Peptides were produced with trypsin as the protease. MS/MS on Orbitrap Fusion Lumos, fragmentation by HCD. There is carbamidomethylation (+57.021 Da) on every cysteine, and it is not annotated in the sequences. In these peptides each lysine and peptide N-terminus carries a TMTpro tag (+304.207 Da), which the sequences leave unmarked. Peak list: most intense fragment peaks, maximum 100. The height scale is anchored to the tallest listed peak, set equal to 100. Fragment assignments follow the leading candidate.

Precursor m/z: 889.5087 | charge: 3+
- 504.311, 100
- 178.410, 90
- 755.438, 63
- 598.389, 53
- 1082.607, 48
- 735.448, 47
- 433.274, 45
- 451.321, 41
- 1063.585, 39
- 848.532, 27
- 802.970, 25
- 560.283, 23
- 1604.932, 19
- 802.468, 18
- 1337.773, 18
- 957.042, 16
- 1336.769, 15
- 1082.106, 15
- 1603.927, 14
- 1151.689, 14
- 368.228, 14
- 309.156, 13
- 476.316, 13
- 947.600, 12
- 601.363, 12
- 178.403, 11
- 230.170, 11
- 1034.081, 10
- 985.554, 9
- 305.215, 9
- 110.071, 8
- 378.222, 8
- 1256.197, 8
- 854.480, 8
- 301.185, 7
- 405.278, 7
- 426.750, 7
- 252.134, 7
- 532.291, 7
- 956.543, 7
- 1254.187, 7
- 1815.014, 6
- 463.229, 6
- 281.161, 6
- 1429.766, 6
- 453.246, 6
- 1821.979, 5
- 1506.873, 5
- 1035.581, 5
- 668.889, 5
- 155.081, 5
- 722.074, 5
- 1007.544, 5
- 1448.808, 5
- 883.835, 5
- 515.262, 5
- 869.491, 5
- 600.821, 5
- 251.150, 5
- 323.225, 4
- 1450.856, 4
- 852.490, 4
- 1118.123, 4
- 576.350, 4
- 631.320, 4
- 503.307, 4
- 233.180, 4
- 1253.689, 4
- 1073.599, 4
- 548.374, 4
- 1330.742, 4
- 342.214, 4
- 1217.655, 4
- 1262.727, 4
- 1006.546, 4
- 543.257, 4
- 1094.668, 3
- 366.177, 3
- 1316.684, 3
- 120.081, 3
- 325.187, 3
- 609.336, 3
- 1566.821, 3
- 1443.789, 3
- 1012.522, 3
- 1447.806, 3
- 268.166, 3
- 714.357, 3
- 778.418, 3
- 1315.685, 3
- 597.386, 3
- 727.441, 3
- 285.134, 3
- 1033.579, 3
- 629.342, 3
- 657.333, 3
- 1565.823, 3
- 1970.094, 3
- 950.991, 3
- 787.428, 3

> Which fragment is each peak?
451.321 [y1]; 598.389 [y2]; 735.448 [y3]; 368.228 [y3++]; 848.532 [y4]; 947.600 [y5]; 1094.668 [y6]; 1151.689 [y7]; 576.350 [y7++]; 1336.769 [y9]; 668.889 [y9++]; 1506.873 [y11]; 1603.927 [y12]; 802.468 [y12++]; 1815.014 [y14]; 956.543 [y15++]; 1033.579 [y17++]; 1082.106 [y18++]; 433.274 [b1]; 504.311 [b2]; 601.363 [b3]; 755.438 [b5]; 852.490 [b6]; 1063.585 [b8]; 1217.655 [b10]; 1330.742 [b11]; 1262.727 [y8-NH3]; 1073.599 [y18-NH3++]; 405.278 [a1]; 476.316 [a2]; 727.441 [a5]; 883.835 [prec-NH3+++]; 155.081 [internal PG]; 251.150 [internal LH]; 252.134 [internal PPG]; 268.166 [internal PGL]; 285.134 [internal HF]; 309.156 [internal PPN]; 325.187 [internal PGLG]; 366.177 [internal GPPN]; 453.246 [internal PGLGQ]; 463.229 [internal PGPPN]; 560.283 [internal PPGPPN]; 110.071 [imm. H]; 120.081 [imm. F]; 305.215 [whole tag]; 802.970 [y12++ isotope]; 1337.773 [y9 isotope]; 1604.932 [y12 isotope]

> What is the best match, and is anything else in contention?
QAPPGPPNPGLGQGFVLHFK (0.99)

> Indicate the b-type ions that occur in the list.
b1, b2, b3, b5, b6, b8, b10 and b11.